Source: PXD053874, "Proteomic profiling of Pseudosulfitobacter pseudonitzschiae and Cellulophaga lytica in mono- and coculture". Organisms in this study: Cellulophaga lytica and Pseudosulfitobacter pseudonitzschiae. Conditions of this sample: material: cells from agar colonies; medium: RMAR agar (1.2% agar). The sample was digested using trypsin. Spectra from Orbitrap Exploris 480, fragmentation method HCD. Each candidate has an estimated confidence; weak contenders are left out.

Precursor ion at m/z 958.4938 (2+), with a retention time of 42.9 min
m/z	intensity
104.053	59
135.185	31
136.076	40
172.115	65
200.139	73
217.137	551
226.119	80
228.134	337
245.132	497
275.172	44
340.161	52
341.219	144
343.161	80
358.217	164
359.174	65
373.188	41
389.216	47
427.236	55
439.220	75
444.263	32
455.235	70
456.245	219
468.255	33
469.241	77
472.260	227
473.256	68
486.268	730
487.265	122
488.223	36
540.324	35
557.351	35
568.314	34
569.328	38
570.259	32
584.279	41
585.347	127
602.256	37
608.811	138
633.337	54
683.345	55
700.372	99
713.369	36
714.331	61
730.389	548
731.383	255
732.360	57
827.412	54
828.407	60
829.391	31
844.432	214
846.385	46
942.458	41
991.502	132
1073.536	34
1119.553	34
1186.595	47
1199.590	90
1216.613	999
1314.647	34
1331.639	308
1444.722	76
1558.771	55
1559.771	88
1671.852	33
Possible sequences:
1) MILNLDPQFNPFPNQK [99%]
Monoisotopic mass: 1914.9662 Da; Share of listed intensity explained: 84%; Species: Cellulophaga lytica; Neutral mass: 1914.973 Da
What each peak is: 104.053 (imm M) | 200.139 (internal-LN-CO) | 217.137 (a2) | 226.119 (internal-PQ) | 228.134 (internal-LN) | 245.132 (b2) | 275.172 (y2) | 340.161 (internal-PNQ) | 341.219 (internal-ILN) | 343.161 (internal-NLD) | 358.217 (b3) | 359.174 (internal-FNP) | 373.188 (internal-PQF) | 389.216 (y3) | 444.263 (a4) | 455.235 (b4-NH3) | 456.245 (internal-LNLD) | 468.255 (y4-H2O) | 469.241 (y4-NH3) | 472.260 (b4) | 486.268 (y4) | 557.351 (a5) | 568.314 (b5-NH3) | 585.347 (b5) | 608.811 (y10(2+)) | 633.337 (y5) | 683.345 (b6-NH3) | 700.372 (b6) | 713.369 (y6-NH3) | 730.389 (y6) | 827.412 (y7-NH3) | 844.432 (y7) | 991.502 (y8) | 1119.553 (y9) | 1186.595 (b10) | 1199.590 (y10-NH3) | 1216.613 (y10) | 1331.639 (y11) | 1444.722 (y12) | 1558.771 (y13) | 1559.771 (y13 13C) | 1671.852 (y14)